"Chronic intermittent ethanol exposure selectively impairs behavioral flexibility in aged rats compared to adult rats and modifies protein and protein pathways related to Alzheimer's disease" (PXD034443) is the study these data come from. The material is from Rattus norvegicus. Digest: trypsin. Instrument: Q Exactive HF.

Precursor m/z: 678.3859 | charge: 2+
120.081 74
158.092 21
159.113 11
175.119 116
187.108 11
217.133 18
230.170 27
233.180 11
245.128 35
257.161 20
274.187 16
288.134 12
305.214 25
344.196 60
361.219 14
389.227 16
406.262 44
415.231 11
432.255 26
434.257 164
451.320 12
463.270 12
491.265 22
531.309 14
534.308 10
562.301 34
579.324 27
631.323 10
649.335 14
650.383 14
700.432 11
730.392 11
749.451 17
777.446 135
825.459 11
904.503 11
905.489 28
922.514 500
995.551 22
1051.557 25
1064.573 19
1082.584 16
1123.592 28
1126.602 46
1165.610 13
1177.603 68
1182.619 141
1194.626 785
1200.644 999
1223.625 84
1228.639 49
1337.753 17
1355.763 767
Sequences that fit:
* [+304.2071]-EPFVFASVR [99%]
Modified residues: a TMTpro tag on the N-terminus
Elemental formula: C58[13C]7H99N13[15N]2O16
Monoisotopic mass: 1354.7570 Da
Error: +0.2 ppm
Share of listed intensity explained: 48%
Bond coverage: 7 of 8
Source protein: Neurochondrin (Ncdn, O35095)
Position in protein: 389-397
Neutral mass: 1354.757 Da
Marked peaks:
120.081 immonium F
158.092 y1-NH3
175.119 y1
257.161 y2-NH3
274.187 y2
305.214 cleaved tag
344.196 y3-NH3
361.219 y3
406.262 a1
415.231 y4-NH3
432.255 y4
434.257 b1
491.265 internal-PFVF
531.309 b2
562.301 y5-NH3
579.324 y5
649.335 internal-PFVFAS
650.383 a3
749.451 a4
777.446 b4
825.459 y7
904.503 y8-H2O
905.489 y8-NH3
922.514 y8
995.551 b6
1064.573 b7-H2O
1082.584 b7
1355.763 prec